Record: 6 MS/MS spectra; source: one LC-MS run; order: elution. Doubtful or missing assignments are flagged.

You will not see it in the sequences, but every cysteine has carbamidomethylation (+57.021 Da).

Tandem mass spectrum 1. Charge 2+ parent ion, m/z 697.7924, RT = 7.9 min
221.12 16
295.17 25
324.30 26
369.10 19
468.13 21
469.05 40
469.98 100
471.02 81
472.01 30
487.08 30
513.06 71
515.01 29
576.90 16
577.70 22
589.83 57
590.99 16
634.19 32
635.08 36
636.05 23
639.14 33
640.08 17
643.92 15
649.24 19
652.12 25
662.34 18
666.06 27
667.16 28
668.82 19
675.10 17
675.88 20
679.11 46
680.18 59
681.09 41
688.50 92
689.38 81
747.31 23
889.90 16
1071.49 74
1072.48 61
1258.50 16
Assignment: HWSGDDNTYGSR 0.60 / anything else 0.40
Matched peaks:
ion	m/z
y10	1071.49
b2	324.30
b4	468.13
precursor-H2O++	688.50
y10 isotope	1072.48

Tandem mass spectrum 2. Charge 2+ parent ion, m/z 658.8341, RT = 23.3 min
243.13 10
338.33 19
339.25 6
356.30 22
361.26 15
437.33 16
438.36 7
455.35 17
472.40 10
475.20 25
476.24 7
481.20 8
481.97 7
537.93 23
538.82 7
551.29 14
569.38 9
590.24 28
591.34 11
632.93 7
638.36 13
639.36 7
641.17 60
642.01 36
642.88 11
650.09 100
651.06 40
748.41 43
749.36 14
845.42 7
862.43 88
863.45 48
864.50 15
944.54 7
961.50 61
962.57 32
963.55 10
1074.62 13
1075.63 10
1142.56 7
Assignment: ELIVNSADNWR 0.99
Matched peaks:
ion	m/z
y2	361.26
y3	475.20
y4	590.24
y6	748.41
y7	862.43
y8	961.50
y8++	481.20
y9	1074.62
y9++	537.93
b2	243.13
b3	356.30
b4	455.35
b5	569.38
b10	1142.56
y7-NH3	845.42
y8-NH3	944.54
y8-H2O++	472.40
b3-H2O	338.33
b4-H2O	437.33
b5-H2O	551.29
b6-H2O	638.36
precursor-H2O++	650.09
y3 isotope	476.24
y4 isotope	591.34
y6 isotope	749.36
y7 isotope	863.45
y8 isotope	962.57
y9 isotope	1075.63

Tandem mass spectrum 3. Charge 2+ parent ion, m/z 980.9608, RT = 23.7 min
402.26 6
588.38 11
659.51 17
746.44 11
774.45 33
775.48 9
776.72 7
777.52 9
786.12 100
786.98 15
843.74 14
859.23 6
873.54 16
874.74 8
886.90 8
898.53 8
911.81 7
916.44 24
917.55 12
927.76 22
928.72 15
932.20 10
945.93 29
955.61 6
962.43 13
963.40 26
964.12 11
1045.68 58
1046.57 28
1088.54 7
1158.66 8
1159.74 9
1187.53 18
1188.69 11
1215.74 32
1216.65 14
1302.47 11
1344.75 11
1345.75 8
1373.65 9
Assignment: TSSDPEEGLGDVDASVVQR 0.99
Matched peaks:
ion	m/z
y3	402.26
y5	588.38
y6	659.51
y7	774.45
y8	873.54
y10	1045.68
y11	1158.66
y12	1215.74
y13	1344.75
y15++	786.12
y16++	843.74
y17++	886.90
b7	746.44
b9	916.44
b11	1088.54
b12	1187.53
b13	1302.47
b14	1373.65
b9-H2O	898.53
b10-H2O	955.61
y7 isotope	775.48
y8 isotope	874.74
b9 isotope	917.55
y10 isotope	1046.57
b12 isotope	1188.69
y12 isotope	1216.65
y13 isotope	1345.75

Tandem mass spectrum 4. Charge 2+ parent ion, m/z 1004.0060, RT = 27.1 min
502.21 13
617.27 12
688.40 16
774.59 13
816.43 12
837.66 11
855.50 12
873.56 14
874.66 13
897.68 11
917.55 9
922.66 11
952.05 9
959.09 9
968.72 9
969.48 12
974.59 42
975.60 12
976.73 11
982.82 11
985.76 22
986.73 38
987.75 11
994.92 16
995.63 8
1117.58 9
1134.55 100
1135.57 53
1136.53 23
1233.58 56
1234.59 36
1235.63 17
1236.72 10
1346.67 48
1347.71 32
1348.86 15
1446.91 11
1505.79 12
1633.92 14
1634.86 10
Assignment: YPLSTVLVCGTQADQQAR 0.99
Matched peaks:
ion	m/z
y4	502.21
y5	617.27
y6	688.40
y7	816.43
y8	917.55
y9	974.59
y10	1134.55
y11	1233.58
y12	1346.67
y17++	922.66
b7	774.59
b8	873.56
b14	1505.79
y10-NH3	1117.58
b8-H2O	855.50
y15 or b15	1633.92
precursor-H2O++	994.92
y9 isotope	975.60
y10 isotope	1135.57
y11 isotope	1234.59
y12 isotope	1347.71

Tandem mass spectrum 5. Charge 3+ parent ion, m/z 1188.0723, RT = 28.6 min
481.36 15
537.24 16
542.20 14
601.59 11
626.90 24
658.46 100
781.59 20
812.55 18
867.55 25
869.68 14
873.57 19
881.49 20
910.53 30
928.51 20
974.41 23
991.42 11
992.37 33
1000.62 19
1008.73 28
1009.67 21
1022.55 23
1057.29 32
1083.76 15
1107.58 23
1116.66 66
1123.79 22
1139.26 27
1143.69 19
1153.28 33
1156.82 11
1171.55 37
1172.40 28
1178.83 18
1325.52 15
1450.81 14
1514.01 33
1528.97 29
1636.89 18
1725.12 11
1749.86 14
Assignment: unknown

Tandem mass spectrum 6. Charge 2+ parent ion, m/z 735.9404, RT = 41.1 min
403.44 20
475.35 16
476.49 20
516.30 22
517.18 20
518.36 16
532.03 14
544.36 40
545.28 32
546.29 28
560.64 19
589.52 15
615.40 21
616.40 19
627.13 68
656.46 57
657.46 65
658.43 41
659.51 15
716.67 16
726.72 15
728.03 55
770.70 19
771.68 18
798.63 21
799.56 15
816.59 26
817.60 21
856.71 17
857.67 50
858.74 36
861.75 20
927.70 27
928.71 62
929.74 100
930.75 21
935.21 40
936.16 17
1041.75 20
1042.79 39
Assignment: no confident match

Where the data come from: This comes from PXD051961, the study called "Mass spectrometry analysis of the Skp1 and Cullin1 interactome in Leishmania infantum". This one is from Leishmania infantum. Sample details: material: promastigote cells; genotype: 3xmyc-mCherry::SKP1 tagged; treatment: anti-myc pull-down, bait SKP1; extract: anti-myc immunoprecipitate, on-bead tryptic digest. The enzyme used for digestion was trypsin. Mass spectrometer: LTQ Orbitrap Velos. Fragmentation method: CID. Expect fragment mass errors of up to 0.5 m/z.